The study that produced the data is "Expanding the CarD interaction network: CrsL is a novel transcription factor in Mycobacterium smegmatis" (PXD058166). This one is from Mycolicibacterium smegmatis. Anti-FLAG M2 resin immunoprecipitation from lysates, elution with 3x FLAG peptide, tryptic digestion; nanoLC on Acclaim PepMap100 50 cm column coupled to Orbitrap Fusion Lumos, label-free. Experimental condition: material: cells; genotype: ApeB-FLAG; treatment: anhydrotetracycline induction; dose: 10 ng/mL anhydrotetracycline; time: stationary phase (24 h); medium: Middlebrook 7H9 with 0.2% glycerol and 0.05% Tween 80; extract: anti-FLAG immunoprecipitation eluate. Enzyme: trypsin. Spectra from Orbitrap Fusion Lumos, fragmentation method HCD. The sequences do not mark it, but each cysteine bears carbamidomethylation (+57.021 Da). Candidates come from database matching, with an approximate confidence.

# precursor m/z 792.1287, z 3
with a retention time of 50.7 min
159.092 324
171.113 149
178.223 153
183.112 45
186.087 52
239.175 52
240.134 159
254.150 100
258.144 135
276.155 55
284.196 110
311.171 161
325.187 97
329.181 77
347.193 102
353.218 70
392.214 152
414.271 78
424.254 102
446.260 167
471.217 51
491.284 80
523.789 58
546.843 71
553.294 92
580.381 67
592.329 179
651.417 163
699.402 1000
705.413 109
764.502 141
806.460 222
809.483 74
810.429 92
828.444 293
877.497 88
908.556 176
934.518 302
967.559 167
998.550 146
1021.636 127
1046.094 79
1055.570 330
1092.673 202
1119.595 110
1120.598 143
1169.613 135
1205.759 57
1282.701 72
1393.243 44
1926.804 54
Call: VALSAPLKQIALNGGLEPGVVAEK
How sure: almost certain, 99%
Close rivals: none
Calculated mass: 2373.3631 Da
Precursor error: +0.5 ppm
Explained intensity: 57%
Observed mass: 2373.364 Da
Order not shown by the fragments: V1-A2, S4-Q9, G15-L16, P18-V20, E23-K24
Fragment ions: {"276.155": "y2", "347.193": "y3", "446.260": "y4", "699.402": "y7", "828.444": "y8", "998.550": "y10", "1055.570": "y11", "1169.613": "y12", "1282.701": "y13", "1046.094": "y21^2", "171.113": "b2", "284.196": "b3", "908.556": "b9", "1021.636": "b10", "1092.673": "b11", "546.843": "b11^2", "1205.759": "b12", "258.144": "y2-H2O", "329.181": "y3-H2O", "810.429": "y8-H2O", "353.218": "b4-H2O", "424.254": "b5-H2O", "254.150": "int. PGV", "553.294": "int. PGVVAE", "580.381": "int. PLKQI", "651.417": "int. PLKQIA"}